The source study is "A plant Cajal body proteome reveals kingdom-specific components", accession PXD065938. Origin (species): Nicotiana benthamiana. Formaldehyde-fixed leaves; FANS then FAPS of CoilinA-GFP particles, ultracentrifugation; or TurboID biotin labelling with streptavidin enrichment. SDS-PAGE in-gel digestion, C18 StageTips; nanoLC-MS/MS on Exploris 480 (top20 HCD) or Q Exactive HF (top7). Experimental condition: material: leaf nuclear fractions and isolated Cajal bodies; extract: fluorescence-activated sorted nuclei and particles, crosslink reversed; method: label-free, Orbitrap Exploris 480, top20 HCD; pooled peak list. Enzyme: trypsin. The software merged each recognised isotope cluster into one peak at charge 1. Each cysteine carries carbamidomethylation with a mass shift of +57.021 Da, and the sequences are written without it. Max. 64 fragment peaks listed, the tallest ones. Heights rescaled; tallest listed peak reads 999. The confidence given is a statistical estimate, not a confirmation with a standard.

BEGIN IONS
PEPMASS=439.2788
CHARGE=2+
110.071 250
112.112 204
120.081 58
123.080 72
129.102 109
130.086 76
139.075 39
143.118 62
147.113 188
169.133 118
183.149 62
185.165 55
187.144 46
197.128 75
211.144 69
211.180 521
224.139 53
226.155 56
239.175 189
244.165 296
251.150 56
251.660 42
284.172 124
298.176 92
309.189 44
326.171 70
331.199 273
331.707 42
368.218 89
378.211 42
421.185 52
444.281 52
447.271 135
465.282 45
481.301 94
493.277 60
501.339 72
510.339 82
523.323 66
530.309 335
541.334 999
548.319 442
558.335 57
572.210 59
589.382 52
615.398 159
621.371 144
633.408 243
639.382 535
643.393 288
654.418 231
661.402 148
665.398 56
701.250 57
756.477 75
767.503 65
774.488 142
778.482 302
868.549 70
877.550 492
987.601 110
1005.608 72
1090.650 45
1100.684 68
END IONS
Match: none found
Neutral mass: 876.543 Da